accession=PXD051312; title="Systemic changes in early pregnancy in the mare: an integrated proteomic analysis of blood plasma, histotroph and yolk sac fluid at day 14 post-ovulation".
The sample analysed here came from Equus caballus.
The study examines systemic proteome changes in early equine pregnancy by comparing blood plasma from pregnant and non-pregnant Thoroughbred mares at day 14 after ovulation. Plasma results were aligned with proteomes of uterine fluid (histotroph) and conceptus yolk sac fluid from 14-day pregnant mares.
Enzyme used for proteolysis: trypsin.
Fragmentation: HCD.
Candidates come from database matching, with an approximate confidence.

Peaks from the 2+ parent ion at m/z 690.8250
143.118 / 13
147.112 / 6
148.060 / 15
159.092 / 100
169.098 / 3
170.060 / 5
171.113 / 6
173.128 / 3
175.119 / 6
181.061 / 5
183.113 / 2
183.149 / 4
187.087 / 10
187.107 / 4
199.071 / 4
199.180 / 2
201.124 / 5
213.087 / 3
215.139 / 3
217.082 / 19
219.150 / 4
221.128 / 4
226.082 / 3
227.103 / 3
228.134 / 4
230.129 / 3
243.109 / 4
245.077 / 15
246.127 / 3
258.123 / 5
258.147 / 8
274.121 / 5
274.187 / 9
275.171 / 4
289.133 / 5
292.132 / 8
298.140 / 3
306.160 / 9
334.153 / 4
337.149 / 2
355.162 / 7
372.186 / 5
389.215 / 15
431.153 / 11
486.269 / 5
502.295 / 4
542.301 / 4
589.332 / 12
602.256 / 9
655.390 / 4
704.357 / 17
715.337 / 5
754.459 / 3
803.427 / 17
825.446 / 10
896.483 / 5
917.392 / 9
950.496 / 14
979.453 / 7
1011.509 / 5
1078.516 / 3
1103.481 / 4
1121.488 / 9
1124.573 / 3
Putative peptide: DEWFVDSLNQK (99%)
Modified residues: none
Formula: C62H89N15O21
Precursor mass error: -0.2 ppm
Matched intensity: 54%
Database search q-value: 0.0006
Cleavage: one end was not made by the enzyme
Order not fixed by the main ion series: D1-E2
Matched peaks:
  159.09 immonium W
  217.08 a2
  803.43 y7
  704.36 y6
  389.22 y3
  245.08 b2
  950.50 y8
  589.33 y5
  431.15 b3
  306.16 internal WF-CO
  258.15 y2-NH3
  147.11 y1
  201.12 internal SL
  372.19 y3-NH3
  243.11 internal NQ
  334.15 internal WF
  275.17 y2
  228.13 internal LN
  502.30 y4
  173.13 internal SL-CO
  183.11 internal SL-H2O